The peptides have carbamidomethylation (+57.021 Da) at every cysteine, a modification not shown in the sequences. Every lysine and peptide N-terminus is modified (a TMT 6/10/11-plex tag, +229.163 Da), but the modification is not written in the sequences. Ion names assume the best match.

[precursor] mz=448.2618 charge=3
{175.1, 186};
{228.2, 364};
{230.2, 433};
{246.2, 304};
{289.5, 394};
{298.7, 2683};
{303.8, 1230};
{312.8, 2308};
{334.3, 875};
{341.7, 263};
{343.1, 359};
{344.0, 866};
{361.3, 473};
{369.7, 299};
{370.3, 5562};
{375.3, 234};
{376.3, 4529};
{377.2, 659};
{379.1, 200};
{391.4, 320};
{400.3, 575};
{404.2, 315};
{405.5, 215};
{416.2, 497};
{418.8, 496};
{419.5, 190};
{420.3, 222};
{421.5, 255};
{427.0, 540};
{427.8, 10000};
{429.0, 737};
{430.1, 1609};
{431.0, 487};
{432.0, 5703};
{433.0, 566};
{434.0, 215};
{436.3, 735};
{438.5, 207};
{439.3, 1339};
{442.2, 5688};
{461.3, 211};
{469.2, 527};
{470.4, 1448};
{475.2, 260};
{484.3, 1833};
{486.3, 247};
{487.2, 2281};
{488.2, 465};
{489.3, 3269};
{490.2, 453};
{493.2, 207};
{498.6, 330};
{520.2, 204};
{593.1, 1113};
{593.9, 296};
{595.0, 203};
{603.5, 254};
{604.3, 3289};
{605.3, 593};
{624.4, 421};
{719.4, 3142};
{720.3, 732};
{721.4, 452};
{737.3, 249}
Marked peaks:
b4-H2O++ 303.8
b4++ 312.8
b5++ 370.3
y1 376.3
y1 13C 377.2
b2 400.3
b6++ 427.8
precursor-H2O+++ 442.2
b3-H2O 469.2
b7++ 484.3
b3 487.2
b3 13C 488.2
y2 489.3
y2 13C 490.2
y3 604.3
y3 13C 605.3
b4 624.4
y4 719.4
y4 13C 720.3
Suggested sequence: GISHDDLK, confident
Bond coverage: 6 of 7; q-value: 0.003; Termini: one end was not made by the enzyme; Order taken from the database: G1-I2

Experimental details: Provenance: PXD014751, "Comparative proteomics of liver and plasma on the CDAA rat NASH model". Sample species: Rattus norvegicus. Recorded for this sample: strain: Han Wistar (RjHan:WI); time: 12 weeks on diet; diet: CDAA and CSAA animals mixed in one TMT plex. Digestion of the proteins employed trypsin. Setup: Orbitrap Fusion Lumos, CID. Fragment tolerance: 0.5 m/z.